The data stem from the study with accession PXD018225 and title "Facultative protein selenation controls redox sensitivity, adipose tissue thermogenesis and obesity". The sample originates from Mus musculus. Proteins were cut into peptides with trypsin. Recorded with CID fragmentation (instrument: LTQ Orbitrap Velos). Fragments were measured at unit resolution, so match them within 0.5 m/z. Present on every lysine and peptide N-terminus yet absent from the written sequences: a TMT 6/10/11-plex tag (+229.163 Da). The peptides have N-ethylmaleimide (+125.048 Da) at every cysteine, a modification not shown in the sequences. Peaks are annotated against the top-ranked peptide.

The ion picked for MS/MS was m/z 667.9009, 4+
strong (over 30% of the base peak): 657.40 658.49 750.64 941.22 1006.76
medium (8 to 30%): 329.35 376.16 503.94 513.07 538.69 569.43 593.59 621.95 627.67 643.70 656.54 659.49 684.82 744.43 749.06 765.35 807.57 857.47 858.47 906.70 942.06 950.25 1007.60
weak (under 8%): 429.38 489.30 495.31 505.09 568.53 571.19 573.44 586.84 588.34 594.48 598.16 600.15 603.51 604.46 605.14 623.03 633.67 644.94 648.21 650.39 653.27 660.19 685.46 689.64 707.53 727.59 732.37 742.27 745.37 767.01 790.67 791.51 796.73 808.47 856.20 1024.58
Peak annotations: b15++ 1006.76, y4 657.40, b14-H2O++ 941.22, b10++ 750.64, y4 M+1 658.49, b6 857.47, y4++ 329.35, b5 744.43, b14++ 950.25, b6 M+1 858.47, y13++ 906.70, b9++ 684.82, y1 376.16, b5 M+1 745.37, b12++ 856.20, y2 489.30
Proposed peptide: GQLTDIPGKMPNSTIPALK - very high
Mods: only the fixed ones; Chemical formula: C111[13C]12H209N26[15N]3O33S; Precursor error: +5.4 ppm; Bond coverage: 9 of 18; From protein: Lysophospholipid acyltransferase 5 (Lpcat3, Q91V01); Protein positions: 214-232; Residues the ladder does not order: G1-D5, P7-K9, P11-N12, S13-T14, P16-A17